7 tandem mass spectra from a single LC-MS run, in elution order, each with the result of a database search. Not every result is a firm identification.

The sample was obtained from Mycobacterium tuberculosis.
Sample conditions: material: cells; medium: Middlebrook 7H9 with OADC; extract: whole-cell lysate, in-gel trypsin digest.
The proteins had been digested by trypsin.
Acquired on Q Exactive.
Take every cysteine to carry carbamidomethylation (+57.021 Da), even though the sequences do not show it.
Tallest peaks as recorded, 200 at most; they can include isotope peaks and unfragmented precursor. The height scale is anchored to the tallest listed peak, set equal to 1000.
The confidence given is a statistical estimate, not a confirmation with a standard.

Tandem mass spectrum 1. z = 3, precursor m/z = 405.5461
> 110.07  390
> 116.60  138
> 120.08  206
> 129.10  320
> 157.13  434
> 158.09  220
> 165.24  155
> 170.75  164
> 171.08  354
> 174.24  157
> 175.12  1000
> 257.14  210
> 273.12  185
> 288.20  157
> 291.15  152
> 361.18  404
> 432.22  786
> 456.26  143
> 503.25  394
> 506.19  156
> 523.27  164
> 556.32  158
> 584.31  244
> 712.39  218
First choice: ALRDQQAAADR
Probability: 99%
Organism: Mycobacterium tuberculosis | Measured neutral mass: 1213.616 Da
Matched peaks: 175.12 (y1+) | 361.18 (y3+) | 432.22 (y4+) | 503.25 (y5+) | 456.26 (b4+) | 584.31 (b5+) | 158.09 (y1-NH3+) | 273.12 (y2-NH3+) | 157.13 (a2+) | 556.32 (a5+)

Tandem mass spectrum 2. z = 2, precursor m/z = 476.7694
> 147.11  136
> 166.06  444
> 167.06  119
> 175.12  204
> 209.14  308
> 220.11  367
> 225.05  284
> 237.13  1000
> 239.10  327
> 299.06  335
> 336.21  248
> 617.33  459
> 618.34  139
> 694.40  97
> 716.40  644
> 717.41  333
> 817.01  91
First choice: VHVLNASGR
Probability: 90%
Organism: Mycobacterium tuberculosis | Measured neutral mass: 951.524 Da
Matched peaks: 175.12 (y1+) | 617.33 (y6+) | 716.40 (y7+) | 237.13 (b2+) | 336.21 (b3+) | 209.14 (a2+)

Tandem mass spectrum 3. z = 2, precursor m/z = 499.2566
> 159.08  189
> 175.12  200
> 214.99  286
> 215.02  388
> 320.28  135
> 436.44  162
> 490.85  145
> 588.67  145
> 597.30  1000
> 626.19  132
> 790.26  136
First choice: SALEPGPNGR
Probability: 90%
Measured neutral mass: 996.499 Da
Matched peaks: 175.12 (y1+) | 597.30 (y6+) | 159.08 (b2+)

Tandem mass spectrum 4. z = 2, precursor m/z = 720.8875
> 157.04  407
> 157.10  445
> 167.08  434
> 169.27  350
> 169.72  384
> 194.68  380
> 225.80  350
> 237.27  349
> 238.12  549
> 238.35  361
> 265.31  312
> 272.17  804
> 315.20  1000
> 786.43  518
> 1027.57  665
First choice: ASPSAGALATIADPAK
Probability: 60%
Next best: something else (prob. 40%)
Measured neutral mass: 1439.760 Da
Matched peaks: 315.20 (y3+) | 786.43 (y8+) | 1027.57 (y11+) | 238.12 (b3-H2O+)

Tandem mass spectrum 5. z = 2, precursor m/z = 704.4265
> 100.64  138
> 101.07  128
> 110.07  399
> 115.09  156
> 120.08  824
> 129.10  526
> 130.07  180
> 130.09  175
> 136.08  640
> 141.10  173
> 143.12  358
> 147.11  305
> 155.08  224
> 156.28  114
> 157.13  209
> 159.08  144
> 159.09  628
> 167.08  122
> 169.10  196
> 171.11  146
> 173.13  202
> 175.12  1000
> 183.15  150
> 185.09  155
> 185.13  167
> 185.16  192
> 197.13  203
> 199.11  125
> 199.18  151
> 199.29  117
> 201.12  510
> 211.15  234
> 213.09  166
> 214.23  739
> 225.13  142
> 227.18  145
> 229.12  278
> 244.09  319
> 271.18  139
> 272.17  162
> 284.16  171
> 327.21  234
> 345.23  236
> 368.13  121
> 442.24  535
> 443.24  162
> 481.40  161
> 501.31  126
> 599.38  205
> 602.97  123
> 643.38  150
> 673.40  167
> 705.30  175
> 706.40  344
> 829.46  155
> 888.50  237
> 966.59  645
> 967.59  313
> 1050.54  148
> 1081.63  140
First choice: GLRDPLLAAAAALR
Probability: 90%
Organism: Mycobacterium tuberculosis | Measured neutral mass: 1406.838 Da
Matched peaks: 175.12 (y1+) | 501.31 (y5+) | 643.38 (y7+) | 966.59 (y10+) | 1081.63 (y11+) | 171.11 (b2+) | 327.21 (b3+) | 442.24 (b4+) | 271.18 (y2-NH3+) | 143.12 (a2+) | 443.24 (b4+ 13C) | 967.59 (y10+ 13C)

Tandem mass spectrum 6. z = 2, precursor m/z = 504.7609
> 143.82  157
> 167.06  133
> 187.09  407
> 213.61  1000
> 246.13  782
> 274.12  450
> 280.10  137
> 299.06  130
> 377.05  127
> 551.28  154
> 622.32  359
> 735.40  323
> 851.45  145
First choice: SWLAFGAEK
Probability: 90%
Organism: Mycobacterium tuberculosis | Measured neutral mass: 1007.507 Da
Matched peaks: 551.28 (y5+) | 622.32 (y6+) | 735.40 (y7+) | 274.12 (b2+) | 246.13 (a2+)

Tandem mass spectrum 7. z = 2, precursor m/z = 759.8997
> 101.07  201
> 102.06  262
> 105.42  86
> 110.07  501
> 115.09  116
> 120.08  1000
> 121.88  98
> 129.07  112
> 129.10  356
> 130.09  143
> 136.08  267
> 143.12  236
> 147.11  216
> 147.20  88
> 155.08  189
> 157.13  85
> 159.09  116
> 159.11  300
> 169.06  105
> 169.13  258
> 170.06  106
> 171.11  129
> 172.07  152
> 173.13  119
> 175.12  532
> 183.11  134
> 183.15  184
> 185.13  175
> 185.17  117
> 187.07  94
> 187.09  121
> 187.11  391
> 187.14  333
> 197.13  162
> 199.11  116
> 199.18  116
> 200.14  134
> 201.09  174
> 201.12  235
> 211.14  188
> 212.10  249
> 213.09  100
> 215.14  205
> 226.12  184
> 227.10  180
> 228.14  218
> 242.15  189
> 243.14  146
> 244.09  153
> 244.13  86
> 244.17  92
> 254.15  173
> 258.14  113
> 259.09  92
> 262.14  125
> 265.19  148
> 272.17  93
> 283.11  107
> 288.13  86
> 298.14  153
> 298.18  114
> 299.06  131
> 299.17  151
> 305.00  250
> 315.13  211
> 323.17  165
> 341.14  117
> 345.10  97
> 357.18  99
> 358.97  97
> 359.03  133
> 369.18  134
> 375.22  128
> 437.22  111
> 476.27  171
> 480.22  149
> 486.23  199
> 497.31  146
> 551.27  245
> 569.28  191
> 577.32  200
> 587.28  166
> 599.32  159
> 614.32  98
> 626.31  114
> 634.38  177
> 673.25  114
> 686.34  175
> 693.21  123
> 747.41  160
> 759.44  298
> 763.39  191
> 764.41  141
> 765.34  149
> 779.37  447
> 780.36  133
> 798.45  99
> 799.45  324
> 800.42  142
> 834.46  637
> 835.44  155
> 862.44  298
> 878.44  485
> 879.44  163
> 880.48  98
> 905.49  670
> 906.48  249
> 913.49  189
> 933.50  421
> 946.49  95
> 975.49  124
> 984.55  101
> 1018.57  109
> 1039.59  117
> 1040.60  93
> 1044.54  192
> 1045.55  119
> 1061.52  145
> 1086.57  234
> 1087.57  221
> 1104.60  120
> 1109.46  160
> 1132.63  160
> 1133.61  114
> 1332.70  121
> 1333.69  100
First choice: SVAENLAAEAAAFVR
Probability: 99%
Organism: Mycobacterium tuberculosis | Measured neutral mass: 1517.785 Da
Matched peaks: 175.12 (y1+) | 634.38 (y6+) | 834.46 (y8+) | 905.49 (y9+) | 1018.57 (y10+) | 1132.63 (y11+) | 1332.70 (y13+) | 187.11 (b2+) | 258.14 (b3+) | 614.32 (b6+) | 369.18 (b4-H2O+) | 159.11 (a2+) | 299.17 (int(NLA)) | 357.18 (int(ENL)) | 102.06 (imm E) | 120.08 (imm F) | 1333.69 (y13+ 13C)